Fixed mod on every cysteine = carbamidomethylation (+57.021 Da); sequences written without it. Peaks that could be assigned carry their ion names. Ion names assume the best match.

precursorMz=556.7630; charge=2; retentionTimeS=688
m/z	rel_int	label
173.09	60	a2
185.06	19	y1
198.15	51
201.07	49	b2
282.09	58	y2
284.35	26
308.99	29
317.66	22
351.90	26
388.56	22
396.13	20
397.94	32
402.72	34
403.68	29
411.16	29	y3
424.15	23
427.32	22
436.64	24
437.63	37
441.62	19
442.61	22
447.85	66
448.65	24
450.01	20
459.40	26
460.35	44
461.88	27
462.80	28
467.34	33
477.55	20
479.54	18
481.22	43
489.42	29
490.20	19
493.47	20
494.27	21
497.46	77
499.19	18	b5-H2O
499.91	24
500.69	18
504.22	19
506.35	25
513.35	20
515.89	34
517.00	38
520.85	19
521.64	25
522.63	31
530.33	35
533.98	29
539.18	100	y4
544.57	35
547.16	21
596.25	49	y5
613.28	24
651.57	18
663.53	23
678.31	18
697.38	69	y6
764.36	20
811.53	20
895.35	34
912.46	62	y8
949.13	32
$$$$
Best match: AETNTGQEPR(+10.01)
Posterior probability: 99%
Mods: a heavy SILAC label on R10 | Formula: C37[13C]6H71N11[15N]4O19 | Monoisotopic mass: 1111.5133 Da | Share of listed intensity explained: 25% | Backbone bonds with an ion: 7 of 9 | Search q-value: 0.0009 | Species: Homo sapiens | Precursor neutral mass: 1111.511 Da

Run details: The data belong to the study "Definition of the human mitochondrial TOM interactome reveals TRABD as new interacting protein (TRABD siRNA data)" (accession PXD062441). Origin (species): Homo sapiens. Conditions of this sample: strain: HEK293 Flp-In T-REx; material: whole cell lysate; medium: SILAC DMEM high glucose with 10% dialyzed FBS; time: 72 h after siRNA transfection; silac mix: TRABD siRNA versus non-targeting siRNA. Protease: trypsin. Instrument: Orbitrap Ascend (fragmentation by HCD). Fragment masses are of low resolution, good to about 0.5 m/z.